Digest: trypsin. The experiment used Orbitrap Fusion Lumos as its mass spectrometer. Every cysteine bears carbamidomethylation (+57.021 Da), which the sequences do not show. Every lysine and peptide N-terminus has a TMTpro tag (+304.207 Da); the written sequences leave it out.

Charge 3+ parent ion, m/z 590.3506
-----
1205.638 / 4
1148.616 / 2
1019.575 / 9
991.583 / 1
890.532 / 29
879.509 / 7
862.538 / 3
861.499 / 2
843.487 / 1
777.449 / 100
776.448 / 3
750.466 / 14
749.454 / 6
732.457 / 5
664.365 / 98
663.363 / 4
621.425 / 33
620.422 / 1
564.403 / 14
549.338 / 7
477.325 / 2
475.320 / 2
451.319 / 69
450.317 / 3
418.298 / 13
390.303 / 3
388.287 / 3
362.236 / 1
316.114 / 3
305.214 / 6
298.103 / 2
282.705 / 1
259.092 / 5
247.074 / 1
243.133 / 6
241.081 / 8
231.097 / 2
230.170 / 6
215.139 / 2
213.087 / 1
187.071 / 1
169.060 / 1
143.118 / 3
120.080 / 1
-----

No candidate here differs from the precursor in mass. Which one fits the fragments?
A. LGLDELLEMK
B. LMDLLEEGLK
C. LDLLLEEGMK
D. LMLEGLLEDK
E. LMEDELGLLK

Option B: LMDLLEEGLK. Totals of matched b and y ions: 3 for A, 14 for B, 2 for C, 3 for D and 6 for E.

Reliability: very high
Explained peaks: b4 = 777.449, b3 = 664.365, y1 = 451.319, y3 = 621.425, b5 = 890.532, y2 = 564.403, y4 = 750.466, b1 = 418.298, b6 = 1019.575, int(EE-H2O) = 241.081, b2 = 549.338, y5 = 879.509, a4 = 749.454, tag ion = 305.214, int(LE) = 243.133, int(EE) = 259.092, y4-H2O = 732.457, b8 = 1205.638, a5 = 862.538, a1 = 390.303, int(EEG) = 316.114, y5-H2O = 861.499, int(EEG-H2O) = 298.103, int(LE-CO) = 215.139, int(EE-CO) = 231.097, b7 = 1148.616, y2++ = 282.705, int(EG) = 187.071, a6 = 991.583, int(MD) = 247.074, int(EG-H2O) = 169.060